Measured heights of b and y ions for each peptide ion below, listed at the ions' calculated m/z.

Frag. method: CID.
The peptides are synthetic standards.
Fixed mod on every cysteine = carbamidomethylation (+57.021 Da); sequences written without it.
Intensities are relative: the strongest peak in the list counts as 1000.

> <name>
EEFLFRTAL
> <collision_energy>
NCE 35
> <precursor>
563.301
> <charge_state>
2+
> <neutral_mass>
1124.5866
ProductMz;RA;Ion
203.139;20;y2
259.092;30;b2
304.187;40;y3
360.724;20;y6++
406.161;40;b3
434.258;70;y7++
460.288;280;y4
462.235;40;b7++
497.753;1000;b8++
498.779;400;y8++
519.245;140;b4
607.356;360;y5
666.313;40;b5
720.440;90;y6
822.414;40;b6
867.509;110;y7
923.462;20;b7
994.499;80;b8

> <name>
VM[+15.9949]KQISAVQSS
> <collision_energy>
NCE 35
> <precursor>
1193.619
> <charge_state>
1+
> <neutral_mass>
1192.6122
ProductMz;RA;Ion
503.265;70;b4
616.349;380;b5
691.362;50;y7
703.381;80;b6
774.418;460;b7
819.421;180;y8
873.486;1000;b8
947.516;450;y9
1001.545;690;b9
1088.577;740;b10
1094.551;70;y10

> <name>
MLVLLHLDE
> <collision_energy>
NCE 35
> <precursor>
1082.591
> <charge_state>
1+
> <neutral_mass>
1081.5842
ProductMz;RA;Ion
344.200;10;b3
457.284;40;b4
513.230;320;y4
570.368;60;b5
626.314;120;y5
707.427;630;b6
739.398;150;y6
820.511;1000;b7
838.467;90;y7
935.538;510;b8
951.551;20;y8

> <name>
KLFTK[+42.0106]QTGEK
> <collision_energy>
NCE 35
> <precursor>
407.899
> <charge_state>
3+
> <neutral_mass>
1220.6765
ProductMz;RA;Ion
147.113;130;y1
217.616;80;y4++
242.186;140;b2
245.655;10;b4++
276.155;50;y2
281.645;220;y5++
330.708;900;b5++
333.177;620;y3
366.698;170;y6++
389.255;320;b3
394.737;890;b6++
417.222;280;y7++
434.225;830;y4
445.261;730;b7++
473.771;50;b8++
490.302;410;b4
490.756;140;y8++
538.293;630;b9++
547.298;130;y9++
562.283;1000;y5
660.408;270;b5
732.389;10;y6
788.466;60;b6

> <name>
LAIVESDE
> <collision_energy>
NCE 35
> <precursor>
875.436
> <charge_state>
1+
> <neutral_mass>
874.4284
ProductMz;RA;Ion
298.213;60;b3
350.119;40;y3
397.281;120;b4
479.162;120;y4
526.324;260;b5
578.230;300;y5
613.356;240;b6
691.314;140;y6
728.383;1000;b7
762.352;30;y7

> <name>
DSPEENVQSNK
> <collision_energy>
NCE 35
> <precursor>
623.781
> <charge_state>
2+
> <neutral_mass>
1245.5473
ProductMz;RA;Ion
348.188;90;y3
429.162;20;b4
476.246;70;y4
522.751;1000;y9++
558.204;40;b5
566.267;40;y10++
575.315;20;y5
672.247;20;b6
689.358;60;y6
771.316;50;b7
818.400;50;y7
899.374;50;b8
947.443;20;y8
1044.496;30;y9
1100.449;10;b10

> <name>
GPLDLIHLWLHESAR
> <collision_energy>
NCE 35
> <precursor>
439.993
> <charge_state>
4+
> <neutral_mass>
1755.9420
ProductMz;RA;Ion
155.081;50;b2
268.166;20;b3
300.148;10;y5++
333.188;20;y3
383.193;50;b4
421.232;60;y10+++
432.580;20;b11+++
449.730;10;y7++
458.926;80;y11+++
462.231;30;y4
497.269;400;y12+++
506.272;50;y8++
534.963;1000;y13+++
567.314;20;y14+++
574.802;60;y9++
631.344;20;y10++
687.886;20;y11++

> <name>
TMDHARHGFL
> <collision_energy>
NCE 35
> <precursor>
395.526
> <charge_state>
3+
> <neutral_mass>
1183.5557
ProductMz;RA;Ion
132.102;60;y1
233.095;80;b2
279.170;20;y2
336.192;40;y3
348.122;40;b3
350.698;20;y6++
356.663;20;b6++
419.228;180;y7++
425.193;30;b7++
453.704;160;b8++
476.741;1000;y8++
527.238;810;b9++
542.261;330;y9++
700.389;20;y6

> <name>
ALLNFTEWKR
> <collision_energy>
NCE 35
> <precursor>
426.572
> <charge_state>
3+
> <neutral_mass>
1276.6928
ProductMz;RA;Ion
185.128;70;b2
490.751;120;y7++
547.293;1000;y8++
603.835;30;y9++

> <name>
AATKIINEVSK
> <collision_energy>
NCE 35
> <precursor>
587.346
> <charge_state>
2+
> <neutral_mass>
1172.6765
ProductMz;RA;Ion
234.145;130;y2
243.158;10;b5++
244.129;40;b3
333.213;100;y3
356.721;10;b7++
372.224;50;b4
421.243;10;b8++
462.256;70;y4
465.785;290;y8++
470.777;40;b9++
485.308;270;b5
514.293;50;b10++
516.308;710;y9++
551.827;180;y10++
576.299;230;y5
598.392;100;b6
689.383;800;y6
712.435;40;b7
802.467;1000;y7
841.478;90;b8
930.562;120;y8
940.546;130;b9
1027.578;80;b10
1031.609;70;y9

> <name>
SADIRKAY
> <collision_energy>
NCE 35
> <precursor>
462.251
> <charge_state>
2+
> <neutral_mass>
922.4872
ProductMz;RA;Ion
159.076;200;b2
182.081;320;y1
253.118;170;y2
274.103;310;b3
325.703;1000;y5++
336.195;30;b6++
371.714;850;b7++
381.213;640;y3
383.216;850;y6++
387.187;20;b4
418.735;320;y7++
537.314;240;y4
543.289;100;b5
650.398;550;y5
671.383;320;b6
742.421;200;b7
765.425;540;y6
836.462;10;y7

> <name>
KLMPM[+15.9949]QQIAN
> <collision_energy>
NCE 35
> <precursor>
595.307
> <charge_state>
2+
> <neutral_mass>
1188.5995
ProductMz;RA;Ion
204.098;80;y2
242.186;60;b2
317.182;40;y3
373.227;640;b3
437.220;20;b7++
445.241;40;y4
470.280;20;b4
493.762;180;b8++
529.280;540;b9++
573.299;80;y5
617.315;60;b5
720.334;10;y6
745.374;70;b6
817.387;1000;y7
873.432;80;b7
948.428;230;y8
986.516;340;b8
1057.553;340;b9
1061.512;70;y9

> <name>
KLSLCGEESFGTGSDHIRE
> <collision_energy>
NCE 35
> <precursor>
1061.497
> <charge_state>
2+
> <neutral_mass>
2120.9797
ProductMz;RA;Ion
304.162;30;y2
417.246;80;y3
442.302;40;b4
554.305;900;y4
559.765;20;y10++
602.333;60;b5
603.281;20;y11++
604.784;10;b11++
655.308;10;b12++
659.354;50;b6
667.802;20;y12++
669.331;70;y5
683.819;40;b13++
727.335;20;b14++
732.323;10;y13++
756.363;110;y6
760.834;80;y14++
784.849;40;b15++
788.397;160;b7
813.385;360;y7
840.850;100;y15++
853.378;50;b16++
897.392;160;y16++
909.920;50;b17++
914.433;660;y8
917.440;240;b8
940.908;650;y17++
971.454;590;y9
987.971;1000;b18++
997.450;950;y18++
1004.472;150;b9
1118.522;320;y10
1151.540;220;b10
1205.555;590;y11
1208.562;90;b11
1309.609;100;b12
1334.597;380;y12
1366.631;40;b13
1453.663;40;b14
1463.640;100;y13
1520.661;350;y14
1568.690;580;b15
1680.692;250;y15
1705.749;80;b16
1793.776;90;y16
1818.833;80;b17
1880.808;60;y17

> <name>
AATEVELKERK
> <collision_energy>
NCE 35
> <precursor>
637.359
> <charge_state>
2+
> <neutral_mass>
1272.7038
ProductMz;RA;Ion
244.129;65;b3
303.214;261;y2
337.221;43;y5++
373.172;109;b4
401.743;43;y6++
432.257;326;y3
451.277;239;y7++
472.240;65;b5
515.798;109;y8++
560.352;413;y4
564.306;630;b10++
566.322;1000;y9++
601.283;217;b6
673.436;565;y5
714.367;109;b7
802.478;717;y6
842.462;43;b8
901.547;478;y7
971.504;239;b9
1030.589;109;y8
1127.605;65;b10
1131.637;65;y9